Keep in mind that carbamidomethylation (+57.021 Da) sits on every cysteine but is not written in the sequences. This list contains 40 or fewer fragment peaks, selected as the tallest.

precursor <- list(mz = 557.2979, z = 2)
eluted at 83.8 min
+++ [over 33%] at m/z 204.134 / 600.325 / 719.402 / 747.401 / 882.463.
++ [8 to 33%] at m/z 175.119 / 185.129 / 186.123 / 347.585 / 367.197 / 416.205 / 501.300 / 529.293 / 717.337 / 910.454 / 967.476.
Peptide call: MRQIAFYGK
Est. probability: 99%
Close rivals: none
Mods: none
Calculated mass: 1112.5801 Da
Share of listed intensity explained: 90%
Order not shown by the fragments: M1-Q3
Peak labels:
int IA 185.129
y2-H2O+ 186.123
y2+ 204.134
y3+ 367.197
b3+ 416.205
b4+ 529.293
b5+ 600.325
a6+ 719.402
b6+ 747.401
a7+ 882.463
b7+ 910.454
b8+ 967.476

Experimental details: Hand-picked colonies rinsed in filtered seawater, collected on 0.2 µm filters and flash frozen; SDS protein extraction, tube-gel trypsin digestion; 4 h C18 nanoLC gradient on a Q Exactive HF, MS1 m/z 380-1280, data-dependent acquisition. Sample conditions: organism: Trichodesmium; material: colonies of mixed morphology; setting: open ocean surface, subtropical Atlantic; extract: SDS protein extract, tryptic digest. Digestion was done with trypsin. The instrument used was Q Exactive HF.